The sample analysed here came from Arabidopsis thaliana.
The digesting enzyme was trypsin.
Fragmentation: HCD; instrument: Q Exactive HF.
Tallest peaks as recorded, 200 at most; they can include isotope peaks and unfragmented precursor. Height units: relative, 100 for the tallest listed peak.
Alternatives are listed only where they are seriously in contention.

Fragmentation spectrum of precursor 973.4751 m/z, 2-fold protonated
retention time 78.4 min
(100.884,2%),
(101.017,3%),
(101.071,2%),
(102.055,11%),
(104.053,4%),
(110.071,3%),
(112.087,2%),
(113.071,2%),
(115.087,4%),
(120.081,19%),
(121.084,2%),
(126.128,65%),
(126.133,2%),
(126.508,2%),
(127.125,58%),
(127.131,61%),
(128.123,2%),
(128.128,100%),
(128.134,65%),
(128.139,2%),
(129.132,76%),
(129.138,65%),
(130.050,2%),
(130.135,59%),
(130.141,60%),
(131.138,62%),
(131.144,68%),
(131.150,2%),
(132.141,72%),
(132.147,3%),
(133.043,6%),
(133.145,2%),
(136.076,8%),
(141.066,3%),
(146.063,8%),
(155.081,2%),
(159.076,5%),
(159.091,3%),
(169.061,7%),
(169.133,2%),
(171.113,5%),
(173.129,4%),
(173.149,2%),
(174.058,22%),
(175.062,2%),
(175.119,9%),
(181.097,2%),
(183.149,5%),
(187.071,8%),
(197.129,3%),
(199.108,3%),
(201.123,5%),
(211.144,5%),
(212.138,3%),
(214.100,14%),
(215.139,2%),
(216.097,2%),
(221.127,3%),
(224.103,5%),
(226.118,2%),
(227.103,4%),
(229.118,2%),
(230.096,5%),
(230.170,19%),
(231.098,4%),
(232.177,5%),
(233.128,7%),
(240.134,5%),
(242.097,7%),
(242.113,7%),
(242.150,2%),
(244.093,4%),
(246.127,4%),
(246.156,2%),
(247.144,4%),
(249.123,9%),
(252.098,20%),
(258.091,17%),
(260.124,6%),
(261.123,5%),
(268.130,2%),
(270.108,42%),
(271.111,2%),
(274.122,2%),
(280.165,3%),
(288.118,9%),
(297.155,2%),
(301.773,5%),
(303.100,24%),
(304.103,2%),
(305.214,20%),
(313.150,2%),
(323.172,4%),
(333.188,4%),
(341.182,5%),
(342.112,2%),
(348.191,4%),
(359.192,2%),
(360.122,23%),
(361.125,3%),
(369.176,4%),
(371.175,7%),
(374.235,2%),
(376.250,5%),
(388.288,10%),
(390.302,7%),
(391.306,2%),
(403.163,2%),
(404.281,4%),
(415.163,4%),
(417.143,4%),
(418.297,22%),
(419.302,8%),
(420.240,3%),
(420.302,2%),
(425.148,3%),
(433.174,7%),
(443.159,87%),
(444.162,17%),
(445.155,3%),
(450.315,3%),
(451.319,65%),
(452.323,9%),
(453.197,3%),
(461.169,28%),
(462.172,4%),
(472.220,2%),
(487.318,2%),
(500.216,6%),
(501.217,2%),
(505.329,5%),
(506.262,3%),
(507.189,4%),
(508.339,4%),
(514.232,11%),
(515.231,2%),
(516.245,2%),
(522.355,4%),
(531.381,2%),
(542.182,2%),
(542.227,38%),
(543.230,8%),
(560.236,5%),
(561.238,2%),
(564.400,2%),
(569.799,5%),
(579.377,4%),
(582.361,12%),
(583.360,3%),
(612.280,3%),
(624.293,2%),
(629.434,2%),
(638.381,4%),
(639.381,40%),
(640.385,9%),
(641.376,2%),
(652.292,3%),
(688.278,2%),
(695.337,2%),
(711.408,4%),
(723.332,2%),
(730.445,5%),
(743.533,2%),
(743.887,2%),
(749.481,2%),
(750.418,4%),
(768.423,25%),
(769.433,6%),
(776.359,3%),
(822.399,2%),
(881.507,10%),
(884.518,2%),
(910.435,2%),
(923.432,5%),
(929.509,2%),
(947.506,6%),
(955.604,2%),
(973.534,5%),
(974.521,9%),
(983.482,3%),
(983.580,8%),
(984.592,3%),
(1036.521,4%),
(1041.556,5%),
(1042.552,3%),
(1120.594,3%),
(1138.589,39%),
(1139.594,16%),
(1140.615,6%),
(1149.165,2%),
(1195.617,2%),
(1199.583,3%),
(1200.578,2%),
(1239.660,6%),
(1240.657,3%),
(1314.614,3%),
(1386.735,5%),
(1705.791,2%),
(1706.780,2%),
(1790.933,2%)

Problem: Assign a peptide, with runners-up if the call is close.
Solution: [Acetyl]-MEGTVFTPC[Carbamidomethyl]LEGMK[TMTpro]
How sure: firm, 99%

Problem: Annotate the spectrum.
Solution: 102.055 [immonium E]; 104.053 [immonium M]; 120.081 [immonium F]; 121.084 [immonium F M+1]; 126.128 [tag reporter]; 126.133 [tag reporter]; 127.125 [tag reporter]; 127.131 [tag reporter]; 128.123 [tag reporter]; 128.128 [tag reporter]; 128.134 [tag reporter]; 128.139 [tag reporter]; 129.132 [tag reporter]; 129.138 [tag reporter]; 130.135 [tag reporter]; 130.141 [tag reporter]; 131.138 [tag reporter]; 131.144 [tag reporter]; 131.150 [tag reporter]; 132.141 [tag reporter]; 132.147 [tag reporter]; 133.043 [immonium C(cam)]; 133.145 [tag reporter]; 141.066 [internal GT-H2O]; 146.063 [a1]; 159.076 [internal GT]; 169.061 [internal EG-H2O]; 171.113 [internal TP-CO]; 173.129 [internal TV-CO]; 174.058 [b1]; 175.062 [b1 M+1]; 181.097 [internal TP-H2O]; 187.071 [internal EG]; 199.108 [internal TP]; 201.123 [internal TV]; 221.127 [internal FT-CO]; 230.096 [internal PC[Carbamidomethyl]-CO]; 246.127 [internal C[Carbamidomethyl]L-CO]; 247.144 [internal VF]; 249.123 [internal FT]; 258.091 [internal PC[Carbamidomethyl]]; 270.108 [internal EGT-H2O]; 271.111 [internal EGT-H2O M+1]; 274.122 [internal C[Carbamidomethyl]L]; 288.118 [internal EGT]; 303.100 [b2]; 304.103 [b2 M+1]; 305.214 [intact tag]; 342.112 [b3-H2O]; 348.191 [internal TVF]; 360.122 [b3]; 361.125 [b3 M+1]; 371.175 [internal PC[Carbamidomethyl]L]; 403.163 [internal C[Carbamidomethyl]LE]; 433.174 [a4]; 443.159 [b4-H2O]; 444.162 [b4-H2O M+1]; 451.319 [y1]; 452.323 [y1 M+1]; 461.169 [b4]; 462.172 [b4 M+1]; 472.220 [internal TPC[Carbamidomethyl]L]; 500.216 [internal PC[Carbamidomethyl]LE]; 501.217 [internal PC[Carbamidomethyl]LE M+1]; 542.227 [b5-H2O]; 543.230 [b5-H2O M+1]; 560.236 [b5]; 561.238 [b5 M+1]; 569.799 [y7^2]; 582.361 [y2]; 583.360 [y2 M+1]; 639.381 [y3]; 640.385 [y3 M+1]; 688.278 [internal PC[Carbamidomethyl]LEGM]; 750.418 [y4-H2O]; 768.423 [y4]; 881.507 [y5]; 1138.589 [y7]; 1139.594 [y7 M+1]